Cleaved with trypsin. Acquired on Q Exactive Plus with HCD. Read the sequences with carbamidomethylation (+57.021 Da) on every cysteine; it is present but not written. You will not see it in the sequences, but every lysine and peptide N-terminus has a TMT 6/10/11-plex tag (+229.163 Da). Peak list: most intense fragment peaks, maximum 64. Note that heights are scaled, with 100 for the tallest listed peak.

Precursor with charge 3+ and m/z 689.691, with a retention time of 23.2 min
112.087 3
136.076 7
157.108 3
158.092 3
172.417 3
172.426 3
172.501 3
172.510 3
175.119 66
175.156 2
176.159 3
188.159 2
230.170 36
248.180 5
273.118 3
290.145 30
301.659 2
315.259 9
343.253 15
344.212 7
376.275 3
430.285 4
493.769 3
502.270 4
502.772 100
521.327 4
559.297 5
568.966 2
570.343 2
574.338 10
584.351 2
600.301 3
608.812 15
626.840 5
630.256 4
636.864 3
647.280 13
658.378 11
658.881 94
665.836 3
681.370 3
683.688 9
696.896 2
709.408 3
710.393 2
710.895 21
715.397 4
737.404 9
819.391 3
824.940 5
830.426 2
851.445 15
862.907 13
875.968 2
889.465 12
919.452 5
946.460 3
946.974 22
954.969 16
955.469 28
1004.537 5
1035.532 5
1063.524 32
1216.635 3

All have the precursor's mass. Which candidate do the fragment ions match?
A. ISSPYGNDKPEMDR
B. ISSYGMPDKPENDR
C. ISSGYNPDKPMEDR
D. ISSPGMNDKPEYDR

Answer: C
Matched b and y ions per candidate: 13 for A, 10 for B, 19 for C and 8 for D.

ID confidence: 0.99
Annotation: immonium R-NH3 = 112.087, immonium Y = 136.076, y1-H2O = 157.108, y1-NH3 = 158.092, y1 = 175.119, cleaved tag = 230.170, y2-NH3 = 273.118, y2 = 290.145, a1 = 315.259, b1 = 343.253, b2 = 430.285, y6-H2O++ = 493.769, y6++ = 502.772, int(PDK) = 570.343, b4 = 574.338, y8-NH3++ = 600.301, y8++ = 608.812, y5-NH3 = 630.256, y5 = 647.280, y9++ = 665.836, precursor-H2O+++ = 683.688, a5 = 709.408, b9++ = 710.895, int(KPME) = 715.397, b5 = 737.404, y12++ = 819.391, b11++ = 824.940, b6 = 851.445, y13++ = 862.907, b12++ = 889.465, b13++ = 946.974, y6 = 1004.537, a8 = 1035.532, b8 = 1063.524